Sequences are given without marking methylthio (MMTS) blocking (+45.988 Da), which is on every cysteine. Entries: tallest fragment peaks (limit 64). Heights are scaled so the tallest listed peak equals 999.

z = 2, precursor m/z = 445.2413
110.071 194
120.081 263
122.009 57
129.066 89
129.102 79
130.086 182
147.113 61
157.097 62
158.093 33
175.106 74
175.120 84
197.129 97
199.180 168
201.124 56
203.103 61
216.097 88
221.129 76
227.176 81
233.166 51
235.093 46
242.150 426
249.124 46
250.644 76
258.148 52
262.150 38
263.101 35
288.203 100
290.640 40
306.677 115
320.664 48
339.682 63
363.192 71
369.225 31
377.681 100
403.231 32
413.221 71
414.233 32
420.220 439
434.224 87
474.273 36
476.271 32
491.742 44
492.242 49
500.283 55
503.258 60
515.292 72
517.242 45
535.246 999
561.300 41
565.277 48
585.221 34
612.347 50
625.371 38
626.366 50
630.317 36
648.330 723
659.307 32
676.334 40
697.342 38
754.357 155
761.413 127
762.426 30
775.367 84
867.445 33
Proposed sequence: GALLDGTSR
Probability: 99%
Calculated mass: 888.4665 Da
Precursor error: +1.7 ppm
Matched intensity: 48%
Backbone bonds with an ion: 6 of 8
Observed mass: 888.468 Da
Residues the ladder does not order: G1-A2, G6-T7
Fragment annotation:
110.071 194 none
120.081 263 none
122.009 57 none
129.066 89 b2
129.102 79 none
130.086 182 none
147.113 61 none
157.097 62 none
158.093 33 y1-17
175.106 74 none
175.120 84 y1
197.129 97 none
199.180 168 internal LL-28
201.124 56 none
203.103 61 none
216.097 88 none
221.129 76 none
227.176 81 internal LL
233.166 51 none
235.093 46 none
242.150 426 b3
249.124 46 none
250.644 76 none
258.148 52 none
262.150 38 y2
263.101 35 none
288.203 100 none
290.640 40 none
306.677 115 none
320.664 48 none
339.682 63 none
363.192 71 none
369.225 31 none
377.681 100 none
403.231 32 none
413.221 71 none
414.233 32 none
420.220 439 y4
434.224 87 none
474.273 36 none
476.271 32 none
491.742 44 none
492.242 49 none
500.283 55 none
503.258 60 none
515.292 72 none
517.242 45 none
535.246 999 y5
561.300 41 none
565.277 48 none
585.221 34 none
612.347 50 none
625.371 38 none
626.366 50 none
630.317 36 y6-18
648.330 723 y6
659.307 32 none
676.334 40 none
697.342 38 none
754.357 155 none
761.413 127 y7
762.426 30 none
775.367 84 none
867.445 33 none

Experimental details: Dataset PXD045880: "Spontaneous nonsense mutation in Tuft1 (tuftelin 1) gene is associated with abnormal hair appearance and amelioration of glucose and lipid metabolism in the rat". Biological source: Rattus norvegicus. Recorded for this sample: strain: BXH6 recombinant inbred; material: liver; genotype: wild type. Proteolytic enzyme: trypsin. Instrument used: Orbitrap Exploris 480. Fragmentation used: HCD.